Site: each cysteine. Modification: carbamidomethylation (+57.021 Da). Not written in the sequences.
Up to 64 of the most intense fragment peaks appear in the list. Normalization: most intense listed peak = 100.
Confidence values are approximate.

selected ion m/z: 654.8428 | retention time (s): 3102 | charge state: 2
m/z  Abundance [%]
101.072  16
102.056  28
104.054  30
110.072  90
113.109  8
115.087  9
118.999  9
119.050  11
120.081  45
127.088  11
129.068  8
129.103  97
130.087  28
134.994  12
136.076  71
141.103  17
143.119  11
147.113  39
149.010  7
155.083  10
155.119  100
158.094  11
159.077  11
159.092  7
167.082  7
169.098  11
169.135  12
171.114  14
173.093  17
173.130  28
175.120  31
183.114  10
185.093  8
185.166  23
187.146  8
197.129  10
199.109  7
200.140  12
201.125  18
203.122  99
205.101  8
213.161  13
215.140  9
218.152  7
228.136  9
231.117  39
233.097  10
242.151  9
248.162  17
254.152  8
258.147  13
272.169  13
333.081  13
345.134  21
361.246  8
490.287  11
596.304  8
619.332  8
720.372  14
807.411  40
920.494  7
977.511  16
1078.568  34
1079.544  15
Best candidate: VMTGLSTEELTK
Assignment confidence: confident, 99%
Modifications: none | Molecular formula: C55H97N13O21S | Theoretical neutral mass: 1307.6643 Da | Error: +5.2 ppm | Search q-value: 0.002 | Species: Kuenenia stuttgartiensis | Precursor neutral mass: 1307.671 Da | Residues whose order the peaks leave open: V1-M2
Marked peaks: 102.06 = E immonium, 104.05 = M immonium, 129.10 = y_1-H2O, 130.09 = y_1-NH3, 147.11 = y_1, 203.12 = a_2, 231.12 = b_2, 248.16 = y_2, 258.15 = GLS internal, 361.25 = y_3, 490.29 = y_4, 596.30 = y_11-H2O++, 619.33 = y_5, 720.37 = y_6, 807.41 = y_7, 920.49 = y_8, 977.51 = y_9, 1078.57 = y_10

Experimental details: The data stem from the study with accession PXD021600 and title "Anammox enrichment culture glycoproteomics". Species listed for the study: Candidatus Kuenenia stuttgartensis and Candidatus Brocadia sapporoensis. The protein sample was treated with trypsin for digestion. Fragment spectra were generated by HCD and measured on Q Exactive.